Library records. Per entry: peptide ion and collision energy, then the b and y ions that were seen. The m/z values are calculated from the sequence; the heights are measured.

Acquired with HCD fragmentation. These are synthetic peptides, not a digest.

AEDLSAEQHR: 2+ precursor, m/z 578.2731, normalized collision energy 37
m/z: 175.119; ab: 38; ion: y1 / m/z: 201.087; ab: 44; ion: b2 / m/z: 312.178; ab: 7; ion: y2 / m/z: 316.114; ab: 64; ion: b3 / m/z: 320.662; ab: 6; ion: y5++ / m/z: 440.236; ab: 18; ion: y3 / m/z: 478.233; ab: 5; ion: y8++ / m/z: 569.279; ab: 22; ion: y4 /
m/z: 640.316; ab: 34; ion: y5 / m/z: 727.348; ab: 100; ion: y6 / m/z: 840.432; ab: 26; ion: y7 / m/z: 955.459; ab: 37; ion: y8

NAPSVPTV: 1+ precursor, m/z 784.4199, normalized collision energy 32
m/z: 186.087; ab: 20; ion: b2 / m/z: 219.134; ab: 10; ion: y2 / m/z: 283.140; ab: 22; ion: b3 / m/z: 316.187; ab: 100; ion: y3 / m/z: 370.172; ab: 9; ion: b4 / m/z: 415.255; ab: 7; ion: y4 / m/z: 469.241; ab: 11; ion: b5 / m/z: 566.293; ab: 1; ion: b6 /
m/z: 599.340; ab: 17; ion: y6 / m/z: 670.377; ab: 1; ion: y7

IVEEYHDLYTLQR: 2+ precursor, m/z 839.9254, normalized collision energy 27
m/z: 175.119; ab: 13; ion: y1 / m/z: 213.160; ab: 34; ion: b2 / m/z: 303.178; ab: 10; ion: y2 / m/z: 342.202; ab: 17; ion: b3 / m/z: 416.262; ab: 10; ion: y3 / m/z: 471.245; ab: 27; ion: b4 / m/z: 517.309; ab: 24; ion: y4 / m/z: 523.275; ab: 30; ion: y8++ /
m/z: 604.807; ab: 28; ion: y9++ / m/z: 634.308; ab: 9; ion: b5 / m/z: 669.328; ab: 28; ion: y10++ / m/z: 680.373; ab: 26; ion: y5 / m/z: 733.849; ab: 100; ion: y11++ / m/z: 771.367; ab: 16; ion: b6 / m/z: 783.383; ab: 44; ion: y12++ / m/z: 793.457; ab: 38; ion: y6 /
m/z: 886.394; ab: 22; ion: b7 / m/z: 908.484; ab: 70; ion: y7 / m/z: 999.478; ab: 15; ion: b8 / m/z: 1045.542; ab: 91; ion: y8 / m/z: 1162.542; ab: 10; ion: b9 / m/z: 1208.606; ab: 41; ion: y9 / m/z: 1263.589; ab: 5; ion: b10 / m/z: 1337.648; ab: 20; ion: y10 /
m/z: 1376.673; ab: 1; ion: b11 / m/z: 1466.691; ab: 34; ion: y11 / m/z: 1504.732; ab: 2; ion: b12

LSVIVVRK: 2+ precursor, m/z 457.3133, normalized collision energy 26
m/z: 147.113; ab: 5; ion: y1 / m/z: 201.123; ab: 34; ion: b2 / m/z: 300.192; ab: 14; ion: b3 / m/z: 303.214; ab: 5; ion: y2 / m/z: 307.721; ab: 8; ion: y5++ / m/z: 357.255; ab: 51; ion: y6++ / m/z: 384.261; ab: 1; ion: b7++ / m/z: 400.771; ab: 41; ion: y7++ /
m/z: 402.282; ab: 19; ion: y3 / m/z: 413.276; ab: 6; ion: b4 / m/z: 501.351; ab: 73; ion: y4 / m/z: 614.435; ab: 100; ion: y5 / m/z: 713.503; ab: 48; ion: y6 / m/z: 767.514; ab: 4; ion: b7 / m/z: 800.535; ab: 43; ion: y7

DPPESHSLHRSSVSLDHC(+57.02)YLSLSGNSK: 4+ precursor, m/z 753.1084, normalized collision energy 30
m/z: 147.113; ab: 6; ion: y1 / m/z: 213.087; ab: 15; ion: b2 / m/z: 234.145; ab: 7; ion: y2 / m/z: 310.140; ab: 2; ion: b3 / m/z: 348.188; ab: 2; ion: y3 / m/z: 405.209; ab: 3; ion: y4 / m/z: 492.241; ab: 13; ion: y5 / m/z: 564.771; ab: 3; ion: y10++ /
m/z: 589.617; ab: 9; ion: y16+++ / m/z: 605.325; ab: 7; ion: y6 / m/z: 633.301; ab: 14; ion: y11++ / m/z: 681.310; ab: 6; ion: b18+++ / m/z: 692.357; ab: 32; ion: y7 / m/z: 716.348; ab: 3; ion: y19+++ / m/z: 735.664; ab: 7; ion: b19+++ / m/z: 747.356; ab: 3; ion: y13++ /
m/z: 754.043; ab: 2; ion: y20+++ / m/z: 783.053; ab: 2; ion: y21+++ / m/z: 805.441; ab: 22; ion: y8 / m/z: 815.403; ab: 37; ion: b15++ / m/z: 828.740; ab: 6; ion: y22+++ / m/z: 857.750; ab: 15; ion: y23+++ / m/z: 872.916; ab: 7; ion: b16++ / m/z: 883.923; ab: 11; ion: y16++ /
m/z: 900.765; ab: 12; ion: y24+++ / m/z: 927.439; ab: 19; ion: y17++ / m/z: 933.116; ab: 100; ion: y25+++ / m/z: 941.446; ab: 6; ion: b17++ / m/z: 968.505; ab: 24; ion: y9 / m/z: 1128.535; ab: 14; ion: y10

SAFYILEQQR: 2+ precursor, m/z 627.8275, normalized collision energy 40
m/z: 159.076; ab: 42; ion: b2 / m/z: 175.119; ab: 100; ion: y1 / m/z: 303.178; ab: 10; ion: y2 / m/z: 306.145; ab: 65; ion: b3 / m/z: 337.185; ab: 5; ion: y5++ / m/z: 431.236; ab: 36; ion: y3 / m/z: 469.208; ab: 7; ion: b4 / m/z: 560.279; ab: 48; ion: y4 /
m/z: 584.311; ab: 4; ion: y9++ / m/z: 673.363; ab: 93; ion: y5 / m/z: 786.447; ab: 67; ion: y6 / m/z: 949.510; ab: 42; ion: y7 / m/z: 1096.579; ab: 8; ion: y8

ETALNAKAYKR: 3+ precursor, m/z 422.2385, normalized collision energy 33
m/z: 175.119; ab: 79; ion: y1 / m/z: 303.214; ab: 13; ion: y2 / m/z: 333.208; ab: 18; ion: y5++ / m/z: 368.727; ab: 32; ion: y6++ / m/z: 425.748; ab: 82; ion: y7++ / m/z: 466.277; ab: 29; ion: y3 / m/z: 482.290; ab: 73; ion: y8++ / m/z: 517.809; ab: 60; ion: y9++ /
m/z: 537.314; ab: 100; ion: y4 / m/z: 568.333; ab: 9; ion: y10++ / m/z: 665.409; ab: 50; ion: y5 / m/z: 736.446; ab: 34; ion: y6 / m/z: 850.489; ab: 41; ion: y7

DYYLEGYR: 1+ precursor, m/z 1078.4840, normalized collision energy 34
m/z: 175.119; ab: 42; ion: y1 / m/z: 279.098; ab: 48; ion: b2 / m/z: 338.182; ab: 5; ion: y2 / m/z: 395.204; ab: 79; ion: y3 / m/z: 442.161; ab: 73; ion: b3 / m/z: 524.246; ab: 9; ion: y4 / m/z: 555.245; ab: 13; ion: b4 / m/z: 637.330; ab: 6; ion: y5 /
m/z: 684.288; ab: 5; ion: b5 / m/z: 741.309; ab: 5; ion: b6 / m/z: 800.394; ab: 6; ion: y6 / m/z: 904.372; ab: 1; ion: b7 / m/z: 963.457; ab: 100; ion: y7